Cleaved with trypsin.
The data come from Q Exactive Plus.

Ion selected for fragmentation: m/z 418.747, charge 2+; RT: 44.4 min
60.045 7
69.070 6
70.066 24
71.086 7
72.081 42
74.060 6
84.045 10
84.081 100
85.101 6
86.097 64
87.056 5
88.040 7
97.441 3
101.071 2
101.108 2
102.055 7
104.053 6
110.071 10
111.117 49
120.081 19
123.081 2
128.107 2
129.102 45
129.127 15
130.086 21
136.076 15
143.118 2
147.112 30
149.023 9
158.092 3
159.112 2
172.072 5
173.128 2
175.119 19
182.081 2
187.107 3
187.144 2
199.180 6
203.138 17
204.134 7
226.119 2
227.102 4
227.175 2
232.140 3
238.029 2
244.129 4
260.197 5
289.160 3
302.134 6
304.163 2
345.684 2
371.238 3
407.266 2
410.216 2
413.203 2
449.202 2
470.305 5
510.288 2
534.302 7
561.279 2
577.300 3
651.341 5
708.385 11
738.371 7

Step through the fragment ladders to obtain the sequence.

With m/z 418.747 and charge 2+, the precursor has a neutral mass of 835.479 Da.

y-ion series, C-terminus onward, starting at 19.018 (water plus a proton):
y1 147.112: +128.094 = K
y2 260.197: +113.085 = L/I
y3 407.266: +147.069 = F
y 708.385: +301.119 = a mass that would fit D + W
Spacing between the final y ion and MH+: 128.10 = K

b series (read from the N-terminus; start 1.007, a proton):
b2 244.129: +243.122 = a mass that would fit D + K, or R + S
b 577.300: +333.171 = a gap, left open
Whole peptide (MH+, less water) minus the last b ion: 241.18 = a mass that would fit K + L/I

Across the two ladders, b 244.129 to the complement of y 708.385: 115.02 = D
Across the two ladders, b 244.129 to the complement of y 407.266: 186.10 = a mass that would fit W, or S + V

So far the sequence reads KD[gap 186.10]FLK, with masses in place of the unread parts. L = Leu or Ile.

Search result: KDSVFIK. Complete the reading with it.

186.10 = SV (calculated 186.100)
The whole peptide comes to 835.480 Da, against 835.479 measured.

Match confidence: 98%
What each peak is: [(60.045, "imm S"), (72.081, "imm V"), (84.081, "imm K-NH3"), (86.097, "imm L/I"), (88.040, "imm D"), (101.108, "a1+"), (120.081, "imm F"), (129.102, "y1-H2O+"), (130.086, "y1-NH3+"), (147.112, "y1+"), (226.119, "b2-H2O+"), (227.102, "b2-NH3+"), (244.129, "b2+"), (260.197, "y2+"), (302.134, "int DSV"), (407.266, "y3+"), (413.203, "b4-NH3+"), (449.202, "int DSVF"), (577.300, "b5+"), (708.385, "y6+")]